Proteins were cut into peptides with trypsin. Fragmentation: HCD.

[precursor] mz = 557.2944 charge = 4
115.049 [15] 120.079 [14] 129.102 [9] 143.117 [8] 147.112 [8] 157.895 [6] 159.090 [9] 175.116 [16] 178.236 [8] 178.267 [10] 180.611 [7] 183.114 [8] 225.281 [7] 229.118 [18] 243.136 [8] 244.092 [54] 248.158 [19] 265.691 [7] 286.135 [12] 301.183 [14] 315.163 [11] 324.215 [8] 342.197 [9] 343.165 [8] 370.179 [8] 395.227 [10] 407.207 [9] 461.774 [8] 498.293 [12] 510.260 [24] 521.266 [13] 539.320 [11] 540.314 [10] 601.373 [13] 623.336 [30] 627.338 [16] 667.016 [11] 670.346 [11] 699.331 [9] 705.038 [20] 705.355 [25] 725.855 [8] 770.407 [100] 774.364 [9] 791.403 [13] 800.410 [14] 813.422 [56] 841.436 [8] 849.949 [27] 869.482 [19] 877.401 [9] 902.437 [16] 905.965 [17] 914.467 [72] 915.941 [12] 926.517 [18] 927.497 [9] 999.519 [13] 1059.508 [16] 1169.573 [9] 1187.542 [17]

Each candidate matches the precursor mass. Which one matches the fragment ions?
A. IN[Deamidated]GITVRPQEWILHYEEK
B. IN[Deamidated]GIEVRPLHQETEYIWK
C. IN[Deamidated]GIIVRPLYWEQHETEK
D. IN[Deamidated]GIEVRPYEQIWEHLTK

IN[Deamidated]GIEVRPYEQIWEHLTK, listed as D. Matched b and y ion counts: 6 for A, 9 for B, 6 for C and 12 for D.

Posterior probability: 95%
Peak assignments: 914.467 (y14++) | 813.422 (y6) | 849.949 (y13++) | 510.260 (b5-H2O) | 705.038 (y17+++) | 248.158 (y2) | 926.517 (y7) | 229.118 (b2) | 905.965 (y14-NH3++) | 627.338 (b6) | 800.410 (b13++) | 999.519 (y16++) | 791.403 (b13-H2O++) | 286.135 (b3) | 129.102 (y1-H2O) | 159.090 (imm. W) | 841.436 (y13-NH3++) | 147.112 (y1)